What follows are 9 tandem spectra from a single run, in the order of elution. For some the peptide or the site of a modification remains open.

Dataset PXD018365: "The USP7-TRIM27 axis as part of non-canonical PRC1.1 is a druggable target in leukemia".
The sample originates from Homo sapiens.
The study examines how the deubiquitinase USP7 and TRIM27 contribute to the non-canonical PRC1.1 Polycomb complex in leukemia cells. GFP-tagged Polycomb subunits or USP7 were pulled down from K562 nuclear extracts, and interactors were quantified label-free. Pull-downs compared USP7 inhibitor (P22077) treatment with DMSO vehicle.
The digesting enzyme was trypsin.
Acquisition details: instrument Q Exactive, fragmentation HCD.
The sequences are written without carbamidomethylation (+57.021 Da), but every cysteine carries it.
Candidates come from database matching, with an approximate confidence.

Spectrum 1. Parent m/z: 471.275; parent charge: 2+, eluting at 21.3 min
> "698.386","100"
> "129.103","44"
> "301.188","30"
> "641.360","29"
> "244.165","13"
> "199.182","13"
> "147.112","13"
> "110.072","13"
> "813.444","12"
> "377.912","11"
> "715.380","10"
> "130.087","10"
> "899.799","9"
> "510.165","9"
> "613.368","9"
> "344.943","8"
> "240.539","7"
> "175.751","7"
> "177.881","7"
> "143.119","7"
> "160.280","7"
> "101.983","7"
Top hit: ILREEGPK (0.80)
Annotation:
> "698.386","100" b(6)
> "129.103","44" y(1)-H2O
> "301.188","30" y(3)
> "641.360","29" b(5)
> "244.165","13" y(2)
> "199.182","13" a(2)
> "147.112","13" y(1)
> "110.072","13" unknown
> "813.444","12" unknown
> "377.912","11" unknown
> "715.380","10" y(6)
> "130.087","10" y(1)-NH3
> "899.799","9" unknown
> "510.165","9" unknown
> "613.368","9" a(5)
> "344.943","8" unknown
> "240.539","7" unknown
> "175.751","7" unknown
> "177.881","7" unknown
> "143.119","7" unknown
> "160.280","7" unknown
> "101.983","7" unknown

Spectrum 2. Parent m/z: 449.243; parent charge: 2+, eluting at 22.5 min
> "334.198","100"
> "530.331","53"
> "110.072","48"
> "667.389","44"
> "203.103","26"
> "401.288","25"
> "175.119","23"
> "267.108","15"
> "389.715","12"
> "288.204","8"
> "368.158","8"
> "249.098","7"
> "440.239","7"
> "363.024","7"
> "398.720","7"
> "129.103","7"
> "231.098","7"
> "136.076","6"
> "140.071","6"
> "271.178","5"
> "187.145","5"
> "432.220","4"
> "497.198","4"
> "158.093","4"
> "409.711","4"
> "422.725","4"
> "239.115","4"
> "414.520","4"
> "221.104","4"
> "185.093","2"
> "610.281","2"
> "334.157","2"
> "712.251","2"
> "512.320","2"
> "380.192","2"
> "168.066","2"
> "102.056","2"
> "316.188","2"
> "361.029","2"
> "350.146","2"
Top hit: no peptide assigned

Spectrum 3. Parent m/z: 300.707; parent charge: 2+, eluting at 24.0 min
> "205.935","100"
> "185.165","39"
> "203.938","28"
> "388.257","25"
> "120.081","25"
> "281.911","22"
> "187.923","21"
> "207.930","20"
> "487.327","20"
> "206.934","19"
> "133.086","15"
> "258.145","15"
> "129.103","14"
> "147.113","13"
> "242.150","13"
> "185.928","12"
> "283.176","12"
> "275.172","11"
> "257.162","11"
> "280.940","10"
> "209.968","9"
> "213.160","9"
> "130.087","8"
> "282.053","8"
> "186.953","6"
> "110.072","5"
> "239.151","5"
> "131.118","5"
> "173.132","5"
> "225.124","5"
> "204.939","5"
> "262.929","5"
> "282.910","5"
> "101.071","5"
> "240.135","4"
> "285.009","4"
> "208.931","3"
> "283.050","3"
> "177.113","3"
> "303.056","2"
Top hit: no confident match

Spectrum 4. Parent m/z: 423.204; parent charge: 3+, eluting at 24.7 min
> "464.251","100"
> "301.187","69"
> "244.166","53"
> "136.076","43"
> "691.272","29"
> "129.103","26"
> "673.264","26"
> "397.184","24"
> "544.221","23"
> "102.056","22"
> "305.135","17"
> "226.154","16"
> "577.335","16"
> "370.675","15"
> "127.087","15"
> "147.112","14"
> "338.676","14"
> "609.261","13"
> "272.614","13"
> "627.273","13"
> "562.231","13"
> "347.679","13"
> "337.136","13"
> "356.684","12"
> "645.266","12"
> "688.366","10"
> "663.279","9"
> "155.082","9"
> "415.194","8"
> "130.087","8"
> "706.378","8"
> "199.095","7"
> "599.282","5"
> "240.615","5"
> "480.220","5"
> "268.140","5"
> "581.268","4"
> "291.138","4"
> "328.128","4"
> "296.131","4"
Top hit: EREM(+15.99)ELYGPK (0.99)
Monoisotopic mass: 1266.5914 Da | Bonds covered: 7 of 9 | Taxon: Homo sapiens
Annotation:
> "464.251","100" y(4)
> "301.187","69" y(3)
> "244.166","53" y(2)
> "136.076","43" imm Y
> "691.272","29" b(5)
> "129.103","26" y(1)-H2O
> "673.264","26" b(5)-H2O
> "397.184","24" b(3)-H2O
> "544.221","23" b(4)-H2O
> "102.056","22" a(1)
> "305.135","17" unknown
> "226.154","16" y(2)-H2O
> "577.335","16" y(5)
> "370.675","15" unknown
> "127.087","15" GP-CO internal
> "147.112","14" y(1)
> "338.676","14" unknown
> "609.261","13" unknown
> "272.614","13" b(4)-H2O++
> "627.273","13" b(5)-CH4SO
> "562.231","13" b(4)
> "347.679","13" unknown
> "337.136","13" b(5)-H2O++
> "356.684","12" unknown
> "645.266","12" unknown
> "688.366","10" y(6)-H2O
> "663.279","9" a(5)
> "155.082","9" GP internal
> "415.194","8" b(3)
> "130.087","8" y(1)-NH3
> "706.378","8" y(6)
> "199.095","7" b(3)-H2O++
> "599.282","5" unknown
> "240.615","5" unknown
> "480.220","5" unknown
> "268.140","5" b(2)-H2O
> "581.268","4" unknown
> "291.138","4" unknown
> "328.128","4" unknown
> "296.131","4" unknown

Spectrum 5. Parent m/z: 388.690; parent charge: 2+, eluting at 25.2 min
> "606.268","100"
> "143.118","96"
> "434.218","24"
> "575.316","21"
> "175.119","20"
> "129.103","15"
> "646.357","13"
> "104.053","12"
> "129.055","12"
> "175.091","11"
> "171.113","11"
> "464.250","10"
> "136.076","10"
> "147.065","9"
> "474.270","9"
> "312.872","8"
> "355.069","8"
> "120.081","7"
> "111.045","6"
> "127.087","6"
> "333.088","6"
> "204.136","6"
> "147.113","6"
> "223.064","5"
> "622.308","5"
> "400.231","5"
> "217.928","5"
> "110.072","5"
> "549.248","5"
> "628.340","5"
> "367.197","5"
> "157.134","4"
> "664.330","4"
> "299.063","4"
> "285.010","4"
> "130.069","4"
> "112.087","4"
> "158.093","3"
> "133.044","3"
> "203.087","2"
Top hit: GIGDCVR (0.70)
Annotation:
> "606.268","100" y(5)
> "143.118","96" a(2)
> "434.218","24" y(3)
> "575.316","21" unknown
> "175.119","20" y(1)
> "129.103","15" unknown
> "646.357","13" unknown
> "104.053","12" unknown
> "129.055","12" unknown
> "175.091","11" unknown
> "171.113","11" b(2)
> "464.250","10" unknown
> "136.076","10" unknown
> "147.065","9" unknown
> "474.270","9" unknown
> "312.872","8" unknown
> "355.069","8" unknown
> "120.081","7" unknown
> "111.045","6" unknown
> "127.087","6" unknown
> "333.088","6" GDC internal
> "204.136","6" unknown
> "147.113","6" unknown
> "223.064","5" unknown
> "622.308","5" unknown
> "400.231","5" unknown
> "217.928","5" unknown
> "110.072","5" unknown
> "549.248","5" y(4)
> "628.340","5" unknown
> "367.197","5" unknown
> "157.134","4" unknown
> "664.330","4" unknown
> "299.063","4" unknown
> "285.010","4" unknown
> "130.069","4" unknown
> "112.087","4" imm R-NH3
> "158.093","3" y(1)-NH3
> "133.044","3" imm C(cam)
> "203.087","2" unknown

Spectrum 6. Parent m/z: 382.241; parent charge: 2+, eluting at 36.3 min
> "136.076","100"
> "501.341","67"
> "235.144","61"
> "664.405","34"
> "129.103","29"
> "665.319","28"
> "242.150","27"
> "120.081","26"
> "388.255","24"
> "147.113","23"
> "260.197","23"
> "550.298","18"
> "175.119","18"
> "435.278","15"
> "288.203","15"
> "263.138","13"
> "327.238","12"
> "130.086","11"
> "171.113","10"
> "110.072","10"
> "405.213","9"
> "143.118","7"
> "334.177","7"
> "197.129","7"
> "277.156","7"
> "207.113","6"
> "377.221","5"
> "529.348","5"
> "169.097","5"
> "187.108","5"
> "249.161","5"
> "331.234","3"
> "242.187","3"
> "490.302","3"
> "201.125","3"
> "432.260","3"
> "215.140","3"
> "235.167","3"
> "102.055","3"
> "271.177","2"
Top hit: VYLGALK (0.95)
Monoisotopic mass: 762.4640 Da | Bonds covered: 6 of 6 | Taxon: Homo sapiens
Annotation:
> "136.076","100" imm Y
> "501.341","67" y(5)
> "235.144","61" a(2)
> "664.405","34" y(6)
> "129.103","29" y(1)-H2O
> "665.319","28" unknown
> "242.150","27" LGA internal
> "120.081","26" unknown
> "388.255","24" y(4)
> "147.113","23" y(1)
> "260.197","23" y(2)
> "550.298","18" unknown
> "175.119","18" unknown
> "435.278","15" unknown
> "288.203","15" unknown
> "263.138","13" b(2)
> "327.238","12" unknown
> "130.086","11" y(1)-NH3
> "171.113","10" LG internal
> "110.072","10" unknown
> "405.213","9" YLGA internal
> "143.118","7" LG-CO internal
> "334.177","7" YLG internal
> "197.129","7" unknown
> "277.156","7" YL internal
> "207.113","6" unknown
> "377.221","5" unknown
> "529.348","5" unknown
> "169.097","5" unknown
> "187.108","5" unknown
> "249.161","5" YL-CO internal
> "331.234","3" y(3)
> "242.187","3" y(2)-H2O
> "490.302","3" unknown
> "201.125","3" unknown
> "432.260","3" unknown
> "215.140","3" unknown
> "235.167","3" unknown
> "102.055","3" unknown
> "271.177","2" unknown

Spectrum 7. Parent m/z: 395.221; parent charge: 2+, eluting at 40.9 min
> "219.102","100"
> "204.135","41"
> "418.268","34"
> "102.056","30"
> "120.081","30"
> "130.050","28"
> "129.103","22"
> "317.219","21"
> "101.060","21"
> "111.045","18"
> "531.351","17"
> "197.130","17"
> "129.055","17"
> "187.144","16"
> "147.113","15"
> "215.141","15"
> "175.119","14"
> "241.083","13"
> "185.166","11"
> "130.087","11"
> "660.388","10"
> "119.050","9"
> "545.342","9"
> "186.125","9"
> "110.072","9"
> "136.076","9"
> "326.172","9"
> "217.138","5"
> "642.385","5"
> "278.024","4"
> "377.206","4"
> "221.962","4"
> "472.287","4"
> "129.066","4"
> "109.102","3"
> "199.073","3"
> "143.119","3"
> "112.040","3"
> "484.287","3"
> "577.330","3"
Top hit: ELETLGK (0.45) or EELTLGK (0.30) or EEISLAK (0.10) or EELLGTK (0.05)
Annotation, assuming the first:
> "219.102","100" unknown
> "204.135","41" y(2)
> "418.268","34" y(4)
> "102.056","30" a(1)
> "120.081","30" unknown
> "130.050","28" unknown
> "129.103","22" y(1)-H2O
> "317.219","21" y(3)
> "101.060","21" unknown
> "111.045","18" unknown
> "531.351","17" unknown
> "197.130","17" unknown
> "129.055","17" unknown
> "187.144","16" unknown
> "147.113","15" y(1)
> "215.141","15" a(2)
> "175.119","14" unknown
> "241.083","13" unknown
> "185.166","11" unknown
> "130.087","11" y(1)-NH3
> "660.388","10" y(6)
> "119.050","9" unknown
> "545.342","9" unknown
> "186.125","9" y(2)-H2O
> "110.072","9" unknown
> "136.076","9" unknown
> "326.172","9" unknown
> "217.138","5" unknown
> "642.385","5" y(6)-H2O
> "278.024","4" unknown
> "377.206","4" unknown
> "221.962","4" unknown
> "472.287","4" unknown
> "129.066","4" unknown
> "109.102","3" unknown
> "199.073","3" unknown
> "143.119","3" unknown
> "112.040","3" unknown
> "484.287","3" unknown
> "577.330","3" unknown

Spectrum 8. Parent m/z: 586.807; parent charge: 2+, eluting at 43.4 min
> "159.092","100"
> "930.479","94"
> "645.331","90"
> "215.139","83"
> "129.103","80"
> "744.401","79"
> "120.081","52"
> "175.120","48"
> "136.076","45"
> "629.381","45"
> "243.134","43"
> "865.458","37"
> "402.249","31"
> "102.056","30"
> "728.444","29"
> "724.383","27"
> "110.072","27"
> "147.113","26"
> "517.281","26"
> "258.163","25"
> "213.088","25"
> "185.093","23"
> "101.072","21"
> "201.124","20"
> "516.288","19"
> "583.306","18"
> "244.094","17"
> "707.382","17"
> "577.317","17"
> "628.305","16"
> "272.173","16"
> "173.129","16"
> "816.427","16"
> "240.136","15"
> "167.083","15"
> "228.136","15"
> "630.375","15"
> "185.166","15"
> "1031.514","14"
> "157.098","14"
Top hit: LEWVQDNIR (0.95)
Monoisotopic mass: 1171.5986 Da | Bonds covered: 6 of 8 | Taxon: Homo sapiens
Annotation:
> "159.092","100" imm W
> "930.479","94" y(7)
> "645.331","90" y(5)
> "215.139","83" a(2)
> "129.103","80" unknown
> "744.401","79" y(6)
> "120.081","52" unknown
> "175.120","48" y(1)
> "136.076","45" unknown
> "629.381","45" unknown
> "243.134","43" b(2)
> "865.458","37" unknown
> "402.249","31" y(3)
> "102.056","30" imm E
> "728.444","29" unknown
> "724.383","27" unknown
> "110.072","27" unknown
> "147.113","26" unknown
> "517.281","26" y(4)
> "258.163","25" unknown
> "213.088","25" unknown
> "185.093","23" unknown
> "101.072","21" imm Q
> "201.124","20" unknown
> "516.288","19" unknown
> "583.306","18" unknown
> "244.094","17" QD internal
> "707.382","17" unknown
> "577.317","17" unknown
> "628.305","16" y(5)-NH3
> "272.173","16" unknown
> "173.129","16" unknown
> "816.427","16" unknown
> "240.136","15" unknown
> "167.083","15" unknown
> "228.136","15" VQ internal
> "630.375","15" unknown
> "185.166","15" unknown
> "1031.514","14" unknown
> "157.098","14" unknown

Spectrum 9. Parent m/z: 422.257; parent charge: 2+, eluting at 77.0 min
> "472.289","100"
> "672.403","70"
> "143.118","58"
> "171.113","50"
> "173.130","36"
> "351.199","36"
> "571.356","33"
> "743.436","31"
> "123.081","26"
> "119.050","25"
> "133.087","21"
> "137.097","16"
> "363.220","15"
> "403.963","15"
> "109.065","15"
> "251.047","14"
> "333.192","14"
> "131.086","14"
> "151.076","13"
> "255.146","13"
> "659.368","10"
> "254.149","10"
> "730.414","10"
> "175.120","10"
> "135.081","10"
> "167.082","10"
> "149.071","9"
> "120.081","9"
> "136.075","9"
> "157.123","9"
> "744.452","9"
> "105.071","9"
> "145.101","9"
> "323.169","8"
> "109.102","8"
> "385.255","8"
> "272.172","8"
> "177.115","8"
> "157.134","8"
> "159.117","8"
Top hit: unidentified